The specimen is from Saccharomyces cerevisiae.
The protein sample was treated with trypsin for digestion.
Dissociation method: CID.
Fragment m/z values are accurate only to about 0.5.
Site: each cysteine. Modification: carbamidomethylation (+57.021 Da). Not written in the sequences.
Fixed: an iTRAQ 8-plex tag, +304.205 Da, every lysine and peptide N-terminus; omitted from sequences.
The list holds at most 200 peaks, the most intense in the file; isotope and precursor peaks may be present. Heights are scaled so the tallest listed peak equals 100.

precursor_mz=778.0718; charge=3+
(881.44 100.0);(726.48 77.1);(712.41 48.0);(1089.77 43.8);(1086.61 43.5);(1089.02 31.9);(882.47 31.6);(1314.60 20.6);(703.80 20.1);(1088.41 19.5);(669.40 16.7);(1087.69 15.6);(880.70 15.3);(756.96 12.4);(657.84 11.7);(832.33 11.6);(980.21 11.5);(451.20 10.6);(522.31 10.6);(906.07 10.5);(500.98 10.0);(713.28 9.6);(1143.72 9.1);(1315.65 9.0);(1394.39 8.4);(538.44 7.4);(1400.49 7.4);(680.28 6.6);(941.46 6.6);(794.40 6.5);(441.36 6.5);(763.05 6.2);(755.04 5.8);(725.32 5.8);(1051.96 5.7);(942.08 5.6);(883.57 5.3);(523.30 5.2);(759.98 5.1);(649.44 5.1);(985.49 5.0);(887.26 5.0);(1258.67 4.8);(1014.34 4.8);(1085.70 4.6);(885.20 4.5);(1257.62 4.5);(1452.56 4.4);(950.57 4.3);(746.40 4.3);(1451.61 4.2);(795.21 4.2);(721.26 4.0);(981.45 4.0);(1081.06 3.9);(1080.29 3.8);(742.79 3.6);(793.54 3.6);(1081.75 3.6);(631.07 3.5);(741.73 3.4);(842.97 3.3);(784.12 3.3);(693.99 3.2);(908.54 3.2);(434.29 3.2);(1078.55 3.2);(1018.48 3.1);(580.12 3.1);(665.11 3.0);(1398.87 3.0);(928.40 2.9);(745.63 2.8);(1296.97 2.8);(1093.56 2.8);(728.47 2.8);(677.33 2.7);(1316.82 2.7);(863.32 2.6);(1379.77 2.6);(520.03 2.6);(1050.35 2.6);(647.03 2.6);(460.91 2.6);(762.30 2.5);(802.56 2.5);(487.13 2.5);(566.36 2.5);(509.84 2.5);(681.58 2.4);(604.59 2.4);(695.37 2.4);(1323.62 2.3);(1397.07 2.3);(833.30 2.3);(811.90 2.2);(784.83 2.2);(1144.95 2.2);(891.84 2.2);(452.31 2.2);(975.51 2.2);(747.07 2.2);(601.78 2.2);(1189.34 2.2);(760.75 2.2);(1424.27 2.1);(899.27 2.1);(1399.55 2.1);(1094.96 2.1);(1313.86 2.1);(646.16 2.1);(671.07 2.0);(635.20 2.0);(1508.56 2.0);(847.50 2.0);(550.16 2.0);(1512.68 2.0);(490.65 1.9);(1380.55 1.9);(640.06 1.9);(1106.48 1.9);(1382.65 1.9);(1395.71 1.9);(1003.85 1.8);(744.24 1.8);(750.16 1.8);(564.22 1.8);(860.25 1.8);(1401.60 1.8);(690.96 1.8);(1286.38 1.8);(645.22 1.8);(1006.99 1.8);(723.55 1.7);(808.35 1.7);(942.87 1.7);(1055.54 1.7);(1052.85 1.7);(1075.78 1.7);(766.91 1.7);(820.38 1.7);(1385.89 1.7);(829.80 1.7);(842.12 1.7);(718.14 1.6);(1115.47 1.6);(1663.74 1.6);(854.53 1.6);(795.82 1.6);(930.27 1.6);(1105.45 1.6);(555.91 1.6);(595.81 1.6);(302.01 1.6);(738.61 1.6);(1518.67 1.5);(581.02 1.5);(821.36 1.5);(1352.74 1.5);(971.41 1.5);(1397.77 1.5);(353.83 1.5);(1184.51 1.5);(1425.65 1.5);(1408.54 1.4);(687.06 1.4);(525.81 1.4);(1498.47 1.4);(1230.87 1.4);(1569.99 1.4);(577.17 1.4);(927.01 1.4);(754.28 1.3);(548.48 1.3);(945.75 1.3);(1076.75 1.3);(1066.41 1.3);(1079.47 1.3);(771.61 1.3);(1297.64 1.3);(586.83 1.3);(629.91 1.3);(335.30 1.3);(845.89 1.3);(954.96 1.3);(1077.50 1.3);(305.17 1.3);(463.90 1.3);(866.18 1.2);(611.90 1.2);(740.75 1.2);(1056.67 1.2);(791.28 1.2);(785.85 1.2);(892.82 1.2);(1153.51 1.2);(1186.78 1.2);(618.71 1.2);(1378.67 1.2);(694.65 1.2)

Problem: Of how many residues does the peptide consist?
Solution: 14 amino acid residues.

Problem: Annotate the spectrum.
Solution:
* 451.20 = y(1)
* 522.31 = y(2)
* 669.40 = y(3)
* 881.44 = y(5)
* 1018.48 = y(6)
* 538.44 = y(7)++
* 680.28 = b(3)
* 794.40 = b(4)
* 1143.72 = b(6)
* 1257.62 = b(7)
* 1314.60 = b(8)
* 657.84 = b(8)++
* 1451.61 = b(9)
* 726.48 = b(9)++
* 832.33 = b(11)++
* 906.07 = b(12)++
* 452.31 = y(1) iso1
* 795.21 = b(4) iso1
* 882.47 = y(5) iso1
* 1315.65 = b(8) iso1
* 1452.56 = b(9) iso1

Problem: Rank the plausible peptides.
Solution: EFVNWYNGHPDFAK
Estimated confidence: 0.99

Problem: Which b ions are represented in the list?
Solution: b3, b4, b6, b7, b8, b9, b11 and b12.